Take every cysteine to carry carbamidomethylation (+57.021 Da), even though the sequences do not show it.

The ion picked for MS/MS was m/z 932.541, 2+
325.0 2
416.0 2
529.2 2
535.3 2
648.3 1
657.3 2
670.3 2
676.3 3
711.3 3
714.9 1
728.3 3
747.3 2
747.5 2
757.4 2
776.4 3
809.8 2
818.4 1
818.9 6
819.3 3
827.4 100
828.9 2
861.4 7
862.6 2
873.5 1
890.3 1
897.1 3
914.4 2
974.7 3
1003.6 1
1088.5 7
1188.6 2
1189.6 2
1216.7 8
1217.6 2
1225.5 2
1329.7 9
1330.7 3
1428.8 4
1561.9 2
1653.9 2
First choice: PIPQVLQNINAFLLGAR - 0.99
Chemical formula: C86H142N24O22; Monoisotopic mass: 1863.0731 Da; Share of listed intensity explained: 78%; Neutral mass: 1863.067 Da; Residues whose order the peaks leave open: P1-I2, P3-Q4, N10-A11, G15-R17
Peak annotations: 529.2 (y5), 535.3 (b5), 648.3 (b6), 676.3 (y6), 776.4 (b7), 827.4 (y15 2+), 861.4 (y8), 862.6 (y8 isotope), 974.7 (y9), 1003.6 (b9), 1088.5 (y10), 1188.6 (b11), 1189.6 (b11 isotope), 1216.7 (y11), 1217.6 (y11 isotope), 1329.7 (y12), 1330.7 (y12 isotope), 1428.8 (y13), 1561.9 (b14)

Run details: Source species: Rhizobium cf. leguminosarum. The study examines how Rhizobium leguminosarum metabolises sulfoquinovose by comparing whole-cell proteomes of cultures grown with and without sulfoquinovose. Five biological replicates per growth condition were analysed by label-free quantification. Sample details: material: whole cell lysate; treatment: sulfoquinovose. Cleavage enzyme: trypsin. Instrument: LTQ Orbitrap Elite; fragmentation: CID. Low-resolution MS/MS; allow 0.5 m/z on fragment masses.